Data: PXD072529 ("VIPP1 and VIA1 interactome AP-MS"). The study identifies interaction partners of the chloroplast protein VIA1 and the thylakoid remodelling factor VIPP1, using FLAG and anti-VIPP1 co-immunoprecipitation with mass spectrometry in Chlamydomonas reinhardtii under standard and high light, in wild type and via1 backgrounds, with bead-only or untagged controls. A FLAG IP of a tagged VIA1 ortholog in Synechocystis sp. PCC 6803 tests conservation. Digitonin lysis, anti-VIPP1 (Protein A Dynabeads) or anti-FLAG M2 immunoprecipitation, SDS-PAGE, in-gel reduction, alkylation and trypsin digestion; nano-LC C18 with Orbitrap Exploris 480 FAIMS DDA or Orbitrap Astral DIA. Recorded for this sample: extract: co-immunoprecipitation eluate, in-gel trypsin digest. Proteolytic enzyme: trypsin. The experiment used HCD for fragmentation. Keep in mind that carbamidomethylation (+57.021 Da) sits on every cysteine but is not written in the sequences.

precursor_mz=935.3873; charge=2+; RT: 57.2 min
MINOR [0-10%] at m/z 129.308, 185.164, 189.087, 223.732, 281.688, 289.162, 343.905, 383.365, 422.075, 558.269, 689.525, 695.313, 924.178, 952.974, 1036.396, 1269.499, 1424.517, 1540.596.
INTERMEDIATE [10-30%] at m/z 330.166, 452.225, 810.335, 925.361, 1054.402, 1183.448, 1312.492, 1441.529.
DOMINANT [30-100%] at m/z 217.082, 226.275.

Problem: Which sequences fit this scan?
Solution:
* SELVEEEEDDQDYGGR (99%)

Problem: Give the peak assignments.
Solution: 289.162 y3; 452.225 y4; 695.313 y6; 810.335 y7; 925.361 y8; 1054.402 y9; 1183.448 y10; 1312.492 y11; 1441.529 y12; 1540.596 y13; 217.082 b2; 330.166 b3; 558.269 b5; 1036.396 y9-H2O; 1424.517 y12-NH3; 189.087 a2

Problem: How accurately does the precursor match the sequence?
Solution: Error +2.8 ppm vs. calculated m/z 935.3847.

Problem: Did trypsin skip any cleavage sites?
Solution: Zero missed sites.

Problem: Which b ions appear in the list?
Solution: b2, b3 and b5.

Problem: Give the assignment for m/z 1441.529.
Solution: The signal at m/z 1441.529 corresponds to y12, namely the last 12 residues (EEEEDDQDYGGR), charge 1+.